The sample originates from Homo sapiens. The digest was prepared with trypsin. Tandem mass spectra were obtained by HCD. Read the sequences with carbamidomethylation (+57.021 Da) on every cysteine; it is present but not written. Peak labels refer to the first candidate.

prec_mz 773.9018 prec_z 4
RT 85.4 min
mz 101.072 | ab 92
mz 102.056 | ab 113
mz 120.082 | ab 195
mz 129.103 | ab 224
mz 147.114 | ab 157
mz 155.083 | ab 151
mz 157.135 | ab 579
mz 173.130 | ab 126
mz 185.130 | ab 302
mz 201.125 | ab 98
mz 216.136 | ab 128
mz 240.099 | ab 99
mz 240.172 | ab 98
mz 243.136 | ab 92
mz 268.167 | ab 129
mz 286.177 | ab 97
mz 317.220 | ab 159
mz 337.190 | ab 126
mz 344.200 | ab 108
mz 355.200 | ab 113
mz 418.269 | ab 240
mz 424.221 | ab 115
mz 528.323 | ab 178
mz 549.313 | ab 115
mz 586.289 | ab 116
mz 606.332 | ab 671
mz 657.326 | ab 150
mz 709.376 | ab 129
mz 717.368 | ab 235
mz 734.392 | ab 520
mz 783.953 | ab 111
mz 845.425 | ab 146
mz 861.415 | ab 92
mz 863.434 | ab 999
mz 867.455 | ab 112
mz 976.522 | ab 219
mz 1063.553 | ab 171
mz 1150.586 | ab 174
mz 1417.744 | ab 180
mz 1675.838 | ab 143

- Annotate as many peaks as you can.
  {"101.07": "imm Q", "102.06": "imm E", "120.08": "imm F", "129.10": "y1-H2O+", "147.11": "y1+", "155.08": "int(PG)", "157.14": "a2+", "185.13": "b2+", "201.13": "y4-NH3++", "216.14": "int(SK)", "243.14": "int(IE)", "268.17": "b3-H2O+", "286.18": "b3+", "317.22": "y3+", "355.20": "int(PGIS)", "418.27": "y4+", "549.31": "y5+", "586.29": "b6+", "606.33": "y6+", "657.33": "b7+", "709.38": "y14++", "717.37": "y7-NH3+", "734.39": "y7+", "845.43": "y8-H2O+", "861.42": "b9+", "863.43": "y8+", "976.52": "y9+", "1063.55": "y10+", "1150.59": "y11+", "1417.74": "y14+", "1675.84": "b17+"}

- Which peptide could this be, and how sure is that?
  AITDGQAGFGNDTLSKVPGISSIEQGMTGLK (99%)

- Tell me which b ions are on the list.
  b2, b3, b6, b7, b9 and b17.

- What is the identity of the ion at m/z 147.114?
  mz=147.114; ion=y1+; description=the last residue (K), charge 1+

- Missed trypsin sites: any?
  1 altogether: after K16.